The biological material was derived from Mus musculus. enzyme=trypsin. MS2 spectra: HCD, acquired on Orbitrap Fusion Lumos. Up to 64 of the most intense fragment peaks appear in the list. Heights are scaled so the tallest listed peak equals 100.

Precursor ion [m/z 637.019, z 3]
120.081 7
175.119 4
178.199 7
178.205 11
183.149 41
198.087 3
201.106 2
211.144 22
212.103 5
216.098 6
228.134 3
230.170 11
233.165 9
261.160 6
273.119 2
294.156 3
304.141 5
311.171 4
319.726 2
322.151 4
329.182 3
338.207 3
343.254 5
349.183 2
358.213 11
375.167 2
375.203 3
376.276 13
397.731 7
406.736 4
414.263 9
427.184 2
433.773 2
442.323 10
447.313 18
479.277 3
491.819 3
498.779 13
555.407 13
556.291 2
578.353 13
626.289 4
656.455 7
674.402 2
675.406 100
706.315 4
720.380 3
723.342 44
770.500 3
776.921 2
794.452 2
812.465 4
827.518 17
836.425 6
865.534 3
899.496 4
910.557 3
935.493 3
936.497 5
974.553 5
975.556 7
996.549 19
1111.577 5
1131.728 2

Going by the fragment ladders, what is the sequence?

Precursor m/z 637.019, charge 3+, neutral mass 1908.035 Da.

Reading the y ions from the C-terminus, with water plus a proton (19.018) as the start:
y1 175.119: +156.101 = R
y3 349.183: +174.064 = a gap consistent with S + S
y5 626.289: +277.106 = a gap that could be N + Y
y6 723.342: +97.053 = P
y7 836.425: +113.083 = L/I
y8 935.493: +99.068 = V
Intact peptide (MH+) less the final y ion: 973.55 = a gap, left open

From the N-terminus, the b series, with one proton (1.007) as its origin:
b1 343.254: +342.247 = L/I with the terminal +229.16
b2 442.323: +99.069 = V
b3 555.407: +113.084 = L/I
b4 656.455: +101.048 = T
b5 770.500: +114.045 = N
b6 827.518: +57.018 = G
b7 974.553: +147.035 = M(+15.99)

So far the sequence reads (+229.16)-LVLTNGM(+15.99)VLP{277.106}{174.064}R, with masses in place of the unread parts. Each L may be isoleucine.

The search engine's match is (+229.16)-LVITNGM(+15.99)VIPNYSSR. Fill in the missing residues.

NY accounts for the 277.106 gap (calc. 277.106).
SS accounts for the 174.064 gap (calc. 174.064).
The whole peptide comes to 1908.034 Da, against 1908.035 measured.

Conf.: 99%
Labelled peaks: 175.12: y1 | 230.17: whole tag | 273.12: int TNG | 311.17: int ITN-H2O | 329.18: int ITN | 343.25: b1 | 349.18: y3 | 375.17: int PNY | 442.32: b2 | 555.41: b3 | 626.29: y5 | 656.46: b4 | 706.32: y6-NH3 | 723.34: y6 | 770.50: b5 | 827.52: b6 | 836.43: y7 | 910.56: b7-CH4SO | 935.49: y8 | 974.55: b7